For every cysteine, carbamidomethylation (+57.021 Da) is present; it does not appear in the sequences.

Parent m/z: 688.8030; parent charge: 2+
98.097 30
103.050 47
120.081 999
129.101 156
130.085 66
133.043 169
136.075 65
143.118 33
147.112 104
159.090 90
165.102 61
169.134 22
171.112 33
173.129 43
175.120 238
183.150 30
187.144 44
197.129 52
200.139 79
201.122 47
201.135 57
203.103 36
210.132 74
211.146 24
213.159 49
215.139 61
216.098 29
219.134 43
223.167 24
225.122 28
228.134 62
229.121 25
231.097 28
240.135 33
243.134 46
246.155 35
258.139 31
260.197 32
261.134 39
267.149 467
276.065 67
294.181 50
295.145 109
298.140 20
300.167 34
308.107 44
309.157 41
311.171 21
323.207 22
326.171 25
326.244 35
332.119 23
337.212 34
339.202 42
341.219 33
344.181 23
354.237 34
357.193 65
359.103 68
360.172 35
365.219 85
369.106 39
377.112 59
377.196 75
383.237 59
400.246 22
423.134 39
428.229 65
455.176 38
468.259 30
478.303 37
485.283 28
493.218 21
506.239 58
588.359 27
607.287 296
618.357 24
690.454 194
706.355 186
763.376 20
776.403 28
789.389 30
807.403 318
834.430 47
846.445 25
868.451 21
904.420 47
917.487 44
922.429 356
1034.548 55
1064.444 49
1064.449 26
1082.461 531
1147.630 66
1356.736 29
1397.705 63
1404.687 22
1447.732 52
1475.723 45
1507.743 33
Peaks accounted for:
y1: 175.120
y2: 246.155
y3: 377.196
y4: 506.239
y5: 607.287
y6: 706.355
y7: 807.403
y8: 922.429
y9: 1082.461
b2: 295.145
b3: 455.176
y3-17: 360.172
y7-18: 789.389
y8-18: 904.420
y9-18: 1064.449
a2: 267.149
int. TV-28: 173.129
int. TV: 201.122
int. TE-28: 203.103
int. TE: 231.097
int. CD: 276.065
int. FC: 308.107
int. CDT-18: 359.103
int. CDT: 377.112
int. FCD: 423.134
F immonium: 120.081
C(cam) immonium: 133.043
Call: FFCDTVTEMAR, probability 0.99
Modified residues: only the fixed ones
Elemental formula: C59H89N15O19S2
Calculated monoisotopic mass: 1375.5901 Da
Precursor mass error: +1.0 ppm
Explained intensity: 57%
Measured neutral mass: 1375.591 Da

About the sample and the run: Recorded for this sample: organism: Physcomitrella patens. Peptides were produced with trypsin as the protease. Recorded on Q Exactive.